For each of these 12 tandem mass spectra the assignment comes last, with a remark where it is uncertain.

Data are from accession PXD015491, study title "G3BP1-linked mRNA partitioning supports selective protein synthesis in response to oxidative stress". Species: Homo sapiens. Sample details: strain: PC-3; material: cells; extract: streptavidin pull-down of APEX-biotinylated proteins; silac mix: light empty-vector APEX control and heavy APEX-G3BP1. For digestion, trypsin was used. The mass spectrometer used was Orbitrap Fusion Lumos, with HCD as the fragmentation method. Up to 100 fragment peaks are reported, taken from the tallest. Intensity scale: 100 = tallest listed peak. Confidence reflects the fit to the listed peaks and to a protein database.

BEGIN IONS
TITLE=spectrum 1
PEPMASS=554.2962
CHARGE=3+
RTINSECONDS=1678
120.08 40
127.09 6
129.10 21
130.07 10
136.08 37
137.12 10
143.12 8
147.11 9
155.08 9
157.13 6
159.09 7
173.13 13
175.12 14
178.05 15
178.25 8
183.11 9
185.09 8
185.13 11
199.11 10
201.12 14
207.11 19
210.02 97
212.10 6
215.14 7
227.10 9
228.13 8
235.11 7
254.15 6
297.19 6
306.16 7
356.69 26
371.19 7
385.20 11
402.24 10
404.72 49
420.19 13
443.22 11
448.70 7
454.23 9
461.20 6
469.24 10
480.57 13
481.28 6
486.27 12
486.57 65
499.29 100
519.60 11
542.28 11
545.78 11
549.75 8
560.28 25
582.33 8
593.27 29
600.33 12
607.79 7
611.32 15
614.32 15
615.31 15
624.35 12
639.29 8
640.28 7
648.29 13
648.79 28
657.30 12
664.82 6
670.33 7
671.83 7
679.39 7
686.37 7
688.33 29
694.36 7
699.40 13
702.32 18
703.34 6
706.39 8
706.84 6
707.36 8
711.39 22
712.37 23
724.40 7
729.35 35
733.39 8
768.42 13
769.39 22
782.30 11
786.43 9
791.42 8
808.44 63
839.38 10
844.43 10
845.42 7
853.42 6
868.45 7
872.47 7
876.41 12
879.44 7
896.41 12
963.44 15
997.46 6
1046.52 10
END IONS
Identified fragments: 624.35 is y6; 711.39 is y7; 808.44 is y8; 404.72 is y8(2+); 469.24 is y9(2+); 201.12 is b2; 611.32 is b7; 724.40 is b8; 137.12 is y1-H2O; 694.36 is y7-NH3; 791.42 is y8-NH3; 545.78 is y11-NH3(2+); 183.11 is b2-H2O; 254.15 is b3-H2O; 706.39 is b8-H2O; 173.13 is a2
Sequences that fit:
  VTAQGPGLEPSGNIANK[Label:13C(6)15N(2)] - high, 90%
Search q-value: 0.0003

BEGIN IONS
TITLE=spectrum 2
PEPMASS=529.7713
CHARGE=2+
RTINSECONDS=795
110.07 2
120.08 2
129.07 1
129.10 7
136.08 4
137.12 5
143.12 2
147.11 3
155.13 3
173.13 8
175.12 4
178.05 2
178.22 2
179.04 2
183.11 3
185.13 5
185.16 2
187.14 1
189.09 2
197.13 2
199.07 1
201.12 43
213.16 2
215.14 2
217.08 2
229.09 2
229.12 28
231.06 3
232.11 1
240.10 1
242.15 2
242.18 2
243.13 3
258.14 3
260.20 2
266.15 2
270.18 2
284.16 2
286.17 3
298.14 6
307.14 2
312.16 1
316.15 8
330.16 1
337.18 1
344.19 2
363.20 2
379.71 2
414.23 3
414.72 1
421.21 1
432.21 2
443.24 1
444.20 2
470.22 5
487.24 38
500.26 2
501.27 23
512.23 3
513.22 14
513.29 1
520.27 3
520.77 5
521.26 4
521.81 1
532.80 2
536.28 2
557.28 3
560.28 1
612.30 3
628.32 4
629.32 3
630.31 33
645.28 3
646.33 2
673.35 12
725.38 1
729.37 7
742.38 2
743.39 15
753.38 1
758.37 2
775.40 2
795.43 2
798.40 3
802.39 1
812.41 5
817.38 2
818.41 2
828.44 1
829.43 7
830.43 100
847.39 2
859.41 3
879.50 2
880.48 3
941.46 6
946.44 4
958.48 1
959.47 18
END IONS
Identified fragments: 185.13 is y1; 286.17 is y2; 414.23 is y3; 501.27 is y4; 630.31 is y5; 743.39 is y6; 830.43 is y7; 959.47 is y8; 229.12 is b2; 316.15 is b3; 612.30 is y5-H2O; 307.14 is y5-NH3(2+); 725.38 is y6-H2O; 812.41 is y7-H2O; 941.46 is y8-H2O; 298.14 is b3-H2O; 201.12 is a2; 520.77 is parent-H2O(2+); 521.26 is parent-NH3(2+); 189.09 is internal ES-CO; 199.07 is internal ES-H2O; 215.14 is internal LE-CO; 217.08 is internal ES; 243.13 is internal LE
Sequences that fit:
  VESLESQTR[Label:13C(6)15N(4)] - very high, 99%
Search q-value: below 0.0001

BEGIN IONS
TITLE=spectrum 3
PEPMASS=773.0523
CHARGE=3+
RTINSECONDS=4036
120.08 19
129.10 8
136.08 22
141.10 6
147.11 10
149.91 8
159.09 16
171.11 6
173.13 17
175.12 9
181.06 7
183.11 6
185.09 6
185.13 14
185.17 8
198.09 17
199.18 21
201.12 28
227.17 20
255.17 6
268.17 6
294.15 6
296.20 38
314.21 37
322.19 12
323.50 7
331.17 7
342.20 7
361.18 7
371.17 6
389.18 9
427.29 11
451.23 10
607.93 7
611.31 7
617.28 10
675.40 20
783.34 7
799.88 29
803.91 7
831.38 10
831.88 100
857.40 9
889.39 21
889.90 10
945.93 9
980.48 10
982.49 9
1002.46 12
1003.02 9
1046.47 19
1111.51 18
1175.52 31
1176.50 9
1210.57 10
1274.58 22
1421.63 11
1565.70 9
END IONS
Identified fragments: 185.13 is y1; 322.19 is y2; 451.23 is y3; 1046.47 is y8; 1175.52 is y9; 1274.58 is y10; 1421.63 is y11; 1565.70 is y13; 783.34 is y13(2+); 831.88 is y14(2+); 889.39 is y15(2+); 945.93 is y16(2+); 1002.46 is y17(2+); 201.12 is b2; 314.21 is b3; 427.29 is b4; 1111.51 is y9-CH4SO; 1210.57 is y10-CH4SO; 799.88 is y14-CH4SO(2+); 183.11 is b2-H2O; 296.20 is b3-H2O; 173.13 is a2; 199.18 is internal LL-CO; 227.17 is internal LL; 342.20 is internal LLD; 389.18 is internal PGSF; 120.08 is imm F
Sequences that fit:
  ISLLLDPGSFVESDM[Oxidation]FVEHR[Label:13C(6)15N(4)] - very high, 99%
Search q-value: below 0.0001

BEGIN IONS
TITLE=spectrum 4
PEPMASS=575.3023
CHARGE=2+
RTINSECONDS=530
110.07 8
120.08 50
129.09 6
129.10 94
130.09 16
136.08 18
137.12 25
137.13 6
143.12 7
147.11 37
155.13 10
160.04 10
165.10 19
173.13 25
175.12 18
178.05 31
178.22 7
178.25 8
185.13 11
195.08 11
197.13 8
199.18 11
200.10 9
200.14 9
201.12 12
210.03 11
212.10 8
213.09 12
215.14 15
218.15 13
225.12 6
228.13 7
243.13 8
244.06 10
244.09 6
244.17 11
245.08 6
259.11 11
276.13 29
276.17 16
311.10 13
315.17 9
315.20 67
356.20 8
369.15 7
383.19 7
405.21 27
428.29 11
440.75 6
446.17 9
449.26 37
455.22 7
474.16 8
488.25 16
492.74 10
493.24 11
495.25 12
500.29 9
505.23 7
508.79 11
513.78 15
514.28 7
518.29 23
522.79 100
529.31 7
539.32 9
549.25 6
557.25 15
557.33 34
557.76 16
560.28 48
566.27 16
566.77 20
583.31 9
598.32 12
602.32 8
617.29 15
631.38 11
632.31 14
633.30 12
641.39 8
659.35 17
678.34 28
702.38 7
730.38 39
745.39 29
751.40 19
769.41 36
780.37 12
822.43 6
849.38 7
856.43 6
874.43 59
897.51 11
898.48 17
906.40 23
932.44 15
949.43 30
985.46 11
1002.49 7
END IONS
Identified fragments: 147.11 is y1; 218.15 is y2; 315.20 is y3; 428.29 is y4; 557.33 is y5; 745.39 is y6; 874.43 is y7; 276.17 is b2; 405.21 is b3; 932.44 is b7; 129.10 is y1-H2O; 130.09 is y1-NH3; 200.14 is y2-H2O; 201.12 is y2-NH3; 539.32 is y5-H2O; 856.43 is y7-H2O; 493.24 is b8-H2O(2+); 120.08 is imm F
Sequences that fit:
  FKEM[Carbamidomethyl]ELPAK - moderate, 75%

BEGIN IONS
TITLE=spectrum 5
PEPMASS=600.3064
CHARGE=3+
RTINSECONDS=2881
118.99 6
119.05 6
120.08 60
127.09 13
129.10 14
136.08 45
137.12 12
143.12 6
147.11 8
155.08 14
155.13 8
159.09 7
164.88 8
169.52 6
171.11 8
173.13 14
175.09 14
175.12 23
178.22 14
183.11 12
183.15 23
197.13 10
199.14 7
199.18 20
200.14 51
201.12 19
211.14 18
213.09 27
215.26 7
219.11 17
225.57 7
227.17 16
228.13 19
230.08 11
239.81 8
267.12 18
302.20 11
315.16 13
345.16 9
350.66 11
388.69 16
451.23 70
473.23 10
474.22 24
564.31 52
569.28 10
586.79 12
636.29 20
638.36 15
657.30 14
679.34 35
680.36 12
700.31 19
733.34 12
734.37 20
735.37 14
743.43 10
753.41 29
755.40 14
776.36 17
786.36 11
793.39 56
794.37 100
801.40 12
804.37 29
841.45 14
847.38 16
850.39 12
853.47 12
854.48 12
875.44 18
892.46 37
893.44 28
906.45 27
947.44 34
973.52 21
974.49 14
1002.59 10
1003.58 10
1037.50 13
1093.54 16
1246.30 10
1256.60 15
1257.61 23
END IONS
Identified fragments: 155.13 is y1; 315.16 is y2; 473.23 is y4; 636.29 is y5; 735.37 is y6; 850.39 is y7; 947.44 is y8; 474.22 is y8(2+); 569.28 is b6; 753.41 is b8; 137.12 is y1-H2O; 120.08 is imm F; 136.08 is imm Y
Sequences that fit:
  GFGHIGIAVPDVYSAC[Carbamidomethyl]K[Label:13C(6)15N(2)] - high, 95%
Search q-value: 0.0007

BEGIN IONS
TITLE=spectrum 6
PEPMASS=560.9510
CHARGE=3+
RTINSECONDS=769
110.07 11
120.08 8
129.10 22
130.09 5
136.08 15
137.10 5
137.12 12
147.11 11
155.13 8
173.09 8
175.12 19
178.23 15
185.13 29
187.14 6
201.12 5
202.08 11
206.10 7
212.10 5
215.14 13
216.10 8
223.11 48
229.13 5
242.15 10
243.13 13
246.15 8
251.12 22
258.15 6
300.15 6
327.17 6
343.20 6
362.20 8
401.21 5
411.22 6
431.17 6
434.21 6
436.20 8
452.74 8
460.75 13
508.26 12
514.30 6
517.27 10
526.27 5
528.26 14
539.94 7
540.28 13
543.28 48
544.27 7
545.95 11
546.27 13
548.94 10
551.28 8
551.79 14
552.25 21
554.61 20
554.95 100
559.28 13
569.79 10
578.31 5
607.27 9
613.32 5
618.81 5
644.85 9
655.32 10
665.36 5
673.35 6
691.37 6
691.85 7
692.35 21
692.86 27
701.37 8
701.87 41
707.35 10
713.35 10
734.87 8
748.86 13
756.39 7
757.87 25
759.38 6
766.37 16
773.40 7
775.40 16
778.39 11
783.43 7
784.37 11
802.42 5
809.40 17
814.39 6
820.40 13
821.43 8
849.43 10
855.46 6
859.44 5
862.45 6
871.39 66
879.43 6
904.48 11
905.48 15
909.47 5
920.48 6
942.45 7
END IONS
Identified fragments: 185.13 is y1; 543.28 is y5; 618.81 is y13(2+); 692.35 is y14(2+); 757.87 is y15(2+); 559.28 is b5; 713.35 is b7; 814.39 is b8; 569.79 is b11(2+); 748.86 is b15(2+); 691.37 is y6-H2O; 778.39 is y7-H2O; 849.43 is y8-H2O; 434.21 is b9-H2O(2+); 554.95 is parent-H2O(3+); 212.10 is internal GGP; 120.08 is imm F; 692.86 is y14(2+)+i
Sequences that fit:
  R[Label:13C(6)15N(4)]MFGGPGTASR[Label:13C(6)15N(4)]PSSSR[Label:13C(6)15N(4)] - very high, 99%
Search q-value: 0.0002

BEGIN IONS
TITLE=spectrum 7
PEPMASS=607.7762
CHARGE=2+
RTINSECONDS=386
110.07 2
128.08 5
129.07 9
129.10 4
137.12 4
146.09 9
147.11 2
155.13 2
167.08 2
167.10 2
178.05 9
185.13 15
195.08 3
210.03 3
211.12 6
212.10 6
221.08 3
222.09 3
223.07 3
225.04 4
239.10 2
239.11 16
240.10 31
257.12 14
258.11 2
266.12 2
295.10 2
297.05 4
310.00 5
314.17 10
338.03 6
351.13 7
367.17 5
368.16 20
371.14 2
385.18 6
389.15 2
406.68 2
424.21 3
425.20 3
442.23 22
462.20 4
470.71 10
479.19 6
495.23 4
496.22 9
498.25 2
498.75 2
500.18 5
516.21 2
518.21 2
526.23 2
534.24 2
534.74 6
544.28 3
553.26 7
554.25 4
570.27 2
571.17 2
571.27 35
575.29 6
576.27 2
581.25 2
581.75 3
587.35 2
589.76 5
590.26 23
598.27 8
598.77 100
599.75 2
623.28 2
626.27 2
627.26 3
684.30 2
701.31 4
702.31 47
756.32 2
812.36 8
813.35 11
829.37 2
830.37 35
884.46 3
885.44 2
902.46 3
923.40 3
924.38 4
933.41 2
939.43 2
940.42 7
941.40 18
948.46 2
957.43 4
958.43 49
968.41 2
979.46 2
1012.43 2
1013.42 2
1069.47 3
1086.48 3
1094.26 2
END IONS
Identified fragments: 185.13 is y1; 314.17 is y2; 442.23 is y3; 571.27 is y4; 702.31 is y5; 830.37 is y6; 958.43 is y7; 1086.48 is y8; 257.12 is b2; 385.18 is b3; 425.20 is y3-NH3; 553.26 is y4-H2O; 684.30 is y5-H2O; 812.36 is y6-H2O; 813.35 is y6-NH3; 406.68 is y6-H2O(2+); 940.42 is y7-H2O; 941.40 is y7-NH3; 470.71 is y7-H2O(2+); 1069.47 is y8-NH3; 534.74 is y8-H2O(2+); 239.11 is b2-H2O; 240.10 is b2-NH3; 367.17 is b3-H2O; 368.16 is b3-NH3; 495.23 is b4-H2O; 496.22 is b4-NH3; 626.27 is b5-H2O; 627.26 is b5-NH3; 598.77 is parent-H2O(2+); 258.11 is internal EQ; 371.14 is internal QME-H2O; 389.15 is internal QME
Sequences that fit:
  QQQQMEQER[Label:13C(6)15N(4)] - very high, 99%
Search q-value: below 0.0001

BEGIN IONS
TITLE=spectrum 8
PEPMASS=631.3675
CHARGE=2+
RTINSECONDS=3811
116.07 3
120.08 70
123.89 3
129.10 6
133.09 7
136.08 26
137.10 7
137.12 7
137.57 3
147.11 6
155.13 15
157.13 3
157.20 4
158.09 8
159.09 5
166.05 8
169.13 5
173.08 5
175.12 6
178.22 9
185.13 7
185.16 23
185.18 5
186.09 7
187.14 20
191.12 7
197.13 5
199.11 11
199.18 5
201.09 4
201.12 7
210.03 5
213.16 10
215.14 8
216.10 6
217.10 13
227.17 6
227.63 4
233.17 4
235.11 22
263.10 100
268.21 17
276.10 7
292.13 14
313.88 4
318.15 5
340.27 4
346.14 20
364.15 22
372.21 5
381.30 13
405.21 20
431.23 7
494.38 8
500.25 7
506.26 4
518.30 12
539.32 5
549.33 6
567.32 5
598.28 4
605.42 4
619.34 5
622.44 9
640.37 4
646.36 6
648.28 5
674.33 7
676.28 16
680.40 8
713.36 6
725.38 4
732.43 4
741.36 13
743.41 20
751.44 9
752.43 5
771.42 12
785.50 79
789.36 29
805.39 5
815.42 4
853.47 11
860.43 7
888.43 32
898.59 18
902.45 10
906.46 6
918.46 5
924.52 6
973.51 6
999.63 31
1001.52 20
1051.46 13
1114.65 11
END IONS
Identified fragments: 155.13 is y1; 268.21 is y2; 381.30 is y3; 494.38 is y4; 622.44 is y5; 785.50 is y6; 898.59 is y7; 999.63 is y8; 1114.65 is y9; 263.10 is b2; 364.15 is b3; 137.12 is y1-H2O; 605.42 is y5-NH3; 549.33 is y9-NH3(2+); 346.14 is b3-H2O; 235.11 is a2; 187.14 is internal TI-CO; 197.13 is internal TI-H2O; 199.18 is internal IL-CO; 215.14 is internal TI; 227.17 is internal IL; 292.13 is internal YQ; 405.21 is internal IYQ; 506.26 is internal TIYQ; 518.30 is internal IYQI; 120.08 is imm F; 136.08 is imm Y
Sequences that fit:
  FDTIYQILLK[Label:13C(6)15N(2)] - very high, 99%
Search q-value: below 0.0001

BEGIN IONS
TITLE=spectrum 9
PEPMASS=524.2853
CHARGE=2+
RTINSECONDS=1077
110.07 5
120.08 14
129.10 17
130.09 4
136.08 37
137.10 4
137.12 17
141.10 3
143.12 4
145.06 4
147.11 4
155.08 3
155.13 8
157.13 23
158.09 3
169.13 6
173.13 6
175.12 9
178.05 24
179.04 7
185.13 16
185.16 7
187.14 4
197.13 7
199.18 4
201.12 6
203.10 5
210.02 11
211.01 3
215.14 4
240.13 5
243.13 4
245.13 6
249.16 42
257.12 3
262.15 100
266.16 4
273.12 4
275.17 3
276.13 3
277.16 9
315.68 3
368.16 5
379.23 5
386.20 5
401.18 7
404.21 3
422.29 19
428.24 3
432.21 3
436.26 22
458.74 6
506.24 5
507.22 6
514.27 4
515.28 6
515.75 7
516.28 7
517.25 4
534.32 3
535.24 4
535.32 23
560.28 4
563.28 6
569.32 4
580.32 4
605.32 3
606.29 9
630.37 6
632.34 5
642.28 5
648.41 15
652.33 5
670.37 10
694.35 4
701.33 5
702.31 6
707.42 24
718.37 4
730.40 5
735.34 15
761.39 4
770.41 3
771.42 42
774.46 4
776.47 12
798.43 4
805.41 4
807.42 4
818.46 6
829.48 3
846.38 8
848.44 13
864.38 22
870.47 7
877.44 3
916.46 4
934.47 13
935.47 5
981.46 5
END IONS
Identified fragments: 155.13 is y1; 422.29 is y4; 569.32 is y5; 670.37 is y6; 771.42 is y7; 934.47 is y8; 277.16 is b2; 137.12 is y1-H2O; 707.42 is y7-CH4SO; 870.47 is y8-CH4SO; 916.46 is y8-H2O; 458.74 is y8-H2O(2+); 249.16 is a2; 515.28 is parent-H2O(2+); 136.08 is imm Y
Sequences that fit:
  LYTTM[Oxidation]PVAK[Label:13C(6)15N(2)] - very high, 99%
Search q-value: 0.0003

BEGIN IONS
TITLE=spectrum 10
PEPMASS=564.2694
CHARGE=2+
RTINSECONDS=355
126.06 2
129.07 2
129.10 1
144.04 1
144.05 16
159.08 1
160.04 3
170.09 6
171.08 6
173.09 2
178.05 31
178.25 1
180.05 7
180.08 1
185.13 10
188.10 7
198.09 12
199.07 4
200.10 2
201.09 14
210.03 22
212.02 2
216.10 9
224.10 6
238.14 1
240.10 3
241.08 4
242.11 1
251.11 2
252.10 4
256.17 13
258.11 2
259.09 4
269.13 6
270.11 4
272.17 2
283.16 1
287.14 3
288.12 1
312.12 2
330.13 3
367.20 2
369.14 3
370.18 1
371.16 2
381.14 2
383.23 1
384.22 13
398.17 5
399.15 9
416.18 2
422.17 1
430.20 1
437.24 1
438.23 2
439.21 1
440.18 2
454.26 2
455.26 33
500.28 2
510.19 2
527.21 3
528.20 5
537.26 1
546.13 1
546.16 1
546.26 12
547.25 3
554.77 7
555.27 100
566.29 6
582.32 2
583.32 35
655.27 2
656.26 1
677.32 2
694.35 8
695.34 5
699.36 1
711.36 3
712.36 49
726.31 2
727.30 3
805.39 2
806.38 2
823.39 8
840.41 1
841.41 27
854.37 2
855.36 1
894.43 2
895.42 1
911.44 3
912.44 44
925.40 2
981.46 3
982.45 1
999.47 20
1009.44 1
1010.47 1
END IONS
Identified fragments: 185.13 is y1; 256.17 is y2; 384.22 is y3; 455.26 is y4; 583.32 is y5; 712.36 is y6; 841.41 is y7; 912.44 is y8; 999.47 is y9; 216.10 is b2; 287.14 is b3; 416.18 is b4; 367.20 is y3-NH3; 438.23 is y4-NH3; 566.29 is y5-NH3; 694.35 is y6-H2O; 695.34 is y6-NH3; 823.39 is y7-H2O; 894.43 is y8-H2O; 895.42 is y8-NH3; 981.46 is y9-H2O; 982.45 is y9-NH3; 198.09 is b2-H2O; 199.07 is b2-NH3; 269.13 is b3-H2O; 270.11 is b3-NH3; 398.17 is b4-H2O; 399.15 is b4-NH3; 527.21 is b5-H2O; 528.20 is b5-NH3; 655.27 is b6-H2O; 656.26 is b6-NH3; 726.31 is b7-H2O; 727.30 is b7-NH3; 854.37 is b8-H2O; 925.40 is b9-H2O; 188.10 is a2; 555.27 is parent-H2O(2+); 159.08 is internal SA; 173.09 is internal AE-CO; 200.10 is internal QA; 201.09 is internal AE; 240.10 is internal EQ-H2O; 241.08 is internal EE-H2O; 258.11 is internal EQ; 259.09 is internal EE; 288.12 is internal SAE; 312.12 is internal AEE-H2O; 330.13 is internal AEE
Sequences that fit:
  QSAEEQAQAR[Label:13C(6)15N(4)] - very high, 99%
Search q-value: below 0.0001

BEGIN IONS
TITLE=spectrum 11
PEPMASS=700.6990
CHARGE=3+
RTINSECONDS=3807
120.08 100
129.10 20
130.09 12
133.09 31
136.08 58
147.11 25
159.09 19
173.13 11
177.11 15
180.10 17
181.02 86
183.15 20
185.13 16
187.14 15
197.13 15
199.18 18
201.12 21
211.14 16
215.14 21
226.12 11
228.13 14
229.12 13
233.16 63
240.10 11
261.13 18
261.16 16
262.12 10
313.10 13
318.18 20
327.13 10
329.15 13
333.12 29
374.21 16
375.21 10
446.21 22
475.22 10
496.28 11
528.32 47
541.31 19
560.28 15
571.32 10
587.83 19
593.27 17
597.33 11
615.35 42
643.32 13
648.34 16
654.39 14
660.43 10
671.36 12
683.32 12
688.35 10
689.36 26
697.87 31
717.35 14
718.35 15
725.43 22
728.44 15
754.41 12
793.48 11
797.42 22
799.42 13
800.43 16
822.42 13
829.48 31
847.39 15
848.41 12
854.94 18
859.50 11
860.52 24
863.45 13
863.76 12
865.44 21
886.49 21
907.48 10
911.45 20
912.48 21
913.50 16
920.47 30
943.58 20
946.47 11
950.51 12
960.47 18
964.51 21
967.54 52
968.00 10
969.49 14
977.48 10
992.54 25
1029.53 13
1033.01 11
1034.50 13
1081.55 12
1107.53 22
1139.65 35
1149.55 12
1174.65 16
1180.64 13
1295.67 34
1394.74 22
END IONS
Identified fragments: 147.11 is y1; 541.31 is y5; 654.39 is y6; 725.43 is y7; 967.54 is y9; 1180.64 is y11; 1295.67 is y12; 648.34 is y12(2+); 1394.74 is y13; 697.87 is y13(2+); 754.41 is y14(2+); 863.45 is y15(2+); 920.47 is y16(2+); 261.16 is b2; 375.21 is b3; 593.27 is b4; 1034.50 is b8; 129.10 is y1-H2O; 130.09 is y1-NH3; 950.51 is y9-NH3; 689.36 is y13-NH3(2+); 854.94 is y15-NH3(2+); 911.45 is y16-H2O(2+); 688.35 is b5-H2O; 233.16 is a2; 329.15 is internal VDN; 446.21 is internal NW[Dioxidation]I; 120.08 is imm F; 159.09 is imm W
Sequences that fit:
  LFNW[Dioxidation]IVDNVNQALHSAVK - high, 90%
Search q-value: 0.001

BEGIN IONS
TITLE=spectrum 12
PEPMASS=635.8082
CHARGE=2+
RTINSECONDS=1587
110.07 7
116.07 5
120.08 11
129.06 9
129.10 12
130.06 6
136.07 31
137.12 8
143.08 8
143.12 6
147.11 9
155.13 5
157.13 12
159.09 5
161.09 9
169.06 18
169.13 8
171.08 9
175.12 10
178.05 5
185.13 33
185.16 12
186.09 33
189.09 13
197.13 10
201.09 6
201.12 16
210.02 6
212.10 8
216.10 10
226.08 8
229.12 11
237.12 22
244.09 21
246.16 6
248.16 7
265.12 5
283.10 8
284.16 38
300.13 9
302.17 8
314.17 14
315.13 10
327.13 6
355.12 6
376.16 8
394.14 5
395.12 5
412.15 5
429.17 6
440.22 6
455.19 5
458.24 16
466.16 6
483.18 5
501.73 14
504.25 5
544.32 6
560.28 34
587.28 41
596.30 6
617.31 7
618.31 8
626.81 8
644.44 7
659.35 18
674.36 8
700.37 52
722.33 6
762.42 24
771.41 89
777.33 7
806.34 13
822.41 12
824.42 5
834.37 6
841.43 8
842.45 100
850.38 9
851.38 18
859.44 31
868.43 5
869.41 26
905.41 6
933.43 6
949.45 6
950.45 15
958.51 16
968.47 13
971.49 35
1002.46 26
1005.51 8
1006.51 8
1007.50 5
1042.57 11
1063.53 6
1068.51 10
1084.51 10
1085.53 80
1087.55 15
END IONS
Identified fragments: 185.13 is y1; 458.24 is y3; 587.28 is y4; 700.37 is y5; 771.41 is y6; 842.45 is y7; 971.49 is y8; 1085.53 is y9; 186.09 is b2; 300.13 is b3; 429.17 is b4; 824.42 is y7-H2O; 1068.51 is y9-NH3; 169.06 is b2-NH3; 283.10 is b3-NH3; 412.15 is b4-NH3; 483.18 is b5-NH3; 626.81 is parent-H2O(2+); 314.17 is internal ALE; 315.13 is internal NEA
Sequences that fit:
  GQNEAALEC[Carbamidomethyl]LR[Label:13C(6)15N(4)] - very high, 99%
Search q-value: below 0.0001